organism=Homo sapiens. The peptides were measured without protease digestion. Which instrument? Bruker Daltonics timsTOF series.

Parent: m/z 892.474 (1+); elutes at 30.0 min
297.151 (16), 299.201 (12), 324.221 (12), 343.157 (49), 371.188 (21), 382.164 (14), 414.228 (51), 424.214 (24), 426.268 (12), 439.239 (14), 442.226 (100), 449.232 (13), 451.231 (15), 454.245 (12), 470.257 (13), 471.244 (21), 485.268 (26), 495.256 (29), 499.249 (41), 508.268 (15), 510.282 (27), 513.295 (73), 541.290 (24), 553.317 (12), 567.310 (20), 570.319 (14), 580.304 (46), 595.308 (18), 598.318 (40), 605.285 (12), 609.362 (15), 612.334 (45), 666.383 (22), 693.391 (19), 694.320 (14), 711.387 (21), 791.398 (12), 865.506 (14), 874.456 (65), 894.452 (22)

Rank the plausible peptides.
VVADGVGLY - high

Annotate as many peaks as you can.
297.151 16 ?
299.201 12 ?
324.221 12 ?
343.157 49 internal-VADG
371.188 21 ?
382.164 14 ?
414.228 51 a5
424.214 24 b5-H2O
426.268 12 ?
439.239 14 ?
442.226 100 b5
449.232 13 ?
451.231 15 y4
454.245 12 ?
470.257 13 ?
471.244 21 ?
485.268 26 ?
495.256 29 ?
499.249 41 ?
508.268 15 y5
510.282 27 ?
513.295 73 a6
541.290 24 b6
553.317 12 ?
567.310 20 ?
570.319 14 a7
580.304 46 b7-H2O
595.308 18 ?
598.318 40 b7
605.285 12 y6-H2O
609.362 15 ?
612.334 45 ?
666.383 22 ?
693.391 19 b8-H2O
694.320 14 y7
711.387 21 b8
791.398 12 ?
865.506 14 ?
874.456 65 p-H2O
894.452 22 ?

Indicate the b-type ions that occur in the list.
b5, b6, b7 and b8.

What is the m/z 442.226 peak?
That peak, m/z 442.226, is b5: the first 5 residues (VVADG), charge 1+.

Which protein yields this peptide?
Butyrophilin subfamily 3 member A1 (BTN3A1, O00481), residues 194 to 202 (other genes whose proteins hold it: 2).

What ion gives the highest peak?
The peak at m/z 442.226 comes from b5, that is, the first 5 residues (VVADG), charge 1+.